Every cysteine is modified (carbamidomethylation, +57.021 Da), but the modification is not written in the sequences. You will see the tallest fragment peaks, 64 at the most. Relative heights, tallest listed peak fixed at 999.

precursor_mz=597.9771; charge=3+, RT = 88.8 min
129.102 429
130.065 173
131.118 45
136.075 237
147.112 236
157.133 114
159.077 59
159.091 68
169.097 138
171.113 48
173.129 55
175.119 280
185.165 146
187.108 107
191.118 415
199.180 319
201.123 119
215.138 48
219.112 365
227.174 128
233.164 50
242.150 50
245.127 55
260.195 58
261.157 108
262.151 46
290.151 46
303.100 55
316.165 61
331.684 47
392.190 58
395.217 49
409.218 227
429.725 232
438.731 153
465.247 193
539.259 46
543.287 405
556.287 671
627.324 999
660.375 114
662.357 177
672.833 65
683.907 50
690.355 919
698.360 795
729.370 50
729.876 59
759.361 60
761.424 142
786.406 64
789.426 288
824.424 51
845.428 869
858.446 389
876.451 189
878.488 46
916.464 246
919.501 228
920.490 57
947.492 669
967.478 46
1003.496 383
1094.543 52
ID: DRTVAFVSAFAAFFSR, 0.99
Chemical formula: C84H122N22O22
Theoretical neutral mass: 1790.9104 Da
Precursor mass error: -0.5 ppm
Cleavages seen: 11 of 15
From protein: transketolase (100115215, A0A7M7G1J0)
Protein positions: 385-400
Observed mass: 1790.909 Da
Order taken from the database: D1-A5
Fragment assignments: 159.08 int(SA), 169.10 int(VS-H2O), 171.11 int(VA), 173.13 int(TV-CO), 175.12 y1, 187.11 int(VS), 191.12 int(AF-CO), 201.12 int(TV), 219.11 int(AF), 245.13 y2-NH3, 262.15 y2, 290.15 int(AFA), 392.19 y3-NH3, 395.22 b7^2, 409.22 y3, 429.73 b8-H2O^2, 438.73 b8^2, 465.25 b9-H2O^2, 539.26 y4-NH3, 543.29 b5, 556.29 y4, 627.32 y5, 662.36 a6, 690.36 b6, 698.36 y6, 761.42 a7, 789.43 b7, 845.43 y7, 858.45 b8-H2O, 876.45 b8, 916.46 y8, 919.50 a9, 947.49 b9, 1003.50 y9

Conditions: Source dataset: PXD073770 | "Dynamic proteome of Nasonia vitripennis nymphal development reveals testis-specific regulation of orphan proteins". This sample is of Nasonia vitripennis origin. Protein digestion was performed with trypsin. Instrument: Q Exactive HF.